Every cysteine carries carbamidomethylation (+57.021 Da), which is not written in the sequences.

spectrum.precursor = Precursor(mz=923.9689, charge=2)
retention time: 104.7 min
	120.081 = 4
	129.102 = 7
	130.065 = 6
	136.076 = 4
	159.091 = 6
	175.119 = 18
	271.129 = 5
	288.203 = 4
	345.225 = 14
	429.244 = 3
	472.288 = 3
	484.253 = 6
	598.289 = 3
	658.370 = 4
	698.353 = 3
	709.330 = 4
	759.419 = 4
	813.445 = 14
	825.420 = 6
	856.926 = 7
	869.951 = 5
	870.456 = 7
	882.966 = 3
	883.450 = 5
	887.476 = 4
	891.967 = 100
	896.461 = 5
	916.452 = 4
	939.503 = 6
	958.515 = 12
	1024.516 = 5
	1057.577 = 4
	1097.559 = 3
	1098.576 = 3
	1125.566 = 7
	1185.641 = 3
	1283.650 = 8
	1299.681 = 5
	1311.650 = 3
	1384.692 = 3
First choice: [Formyl]-ELGRNQVAQTWTM[Oxidation]LR
Estimated confidence: moderate, 75%
Fragment ions: 159.091: Imm-W, 175.119: y1, 271.129: b2, 288.203: y2, 472.288: y4-CH4SO, 484.253: b4, 598.289: b5, 658.370: y5-CH4SO, 709.330: b6-NH3, 759.419: y6-CH4SO, 825.420: b7, 887.476: y7-CH4SO, 891.967: parent-CH4SO^2, 896.461: b8, 958.515: y8-CH4SO, 1024.516: b9, 1057.577: y9-CH4SO, 1125.566: b10, 1185.641: y10-CH4SO, 1283.650: a11, 1299.681: y11-CH4SO, 1311.650: b11

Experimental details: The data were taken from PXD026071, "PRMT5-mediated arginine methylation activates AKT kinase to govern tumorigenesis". Biological source: Homo sapiens. Sample details: strain: HEK293T; material: cells; genotype: HA-AKT1 overexpression; time: 48 h post transfection; extract: HA immunoprecipitation, AKT1 gel band. The digesting enzyme was trypsin. The instrument in this experiment was Orbitrap Fusion Lumos; ions were fragmented by HCD.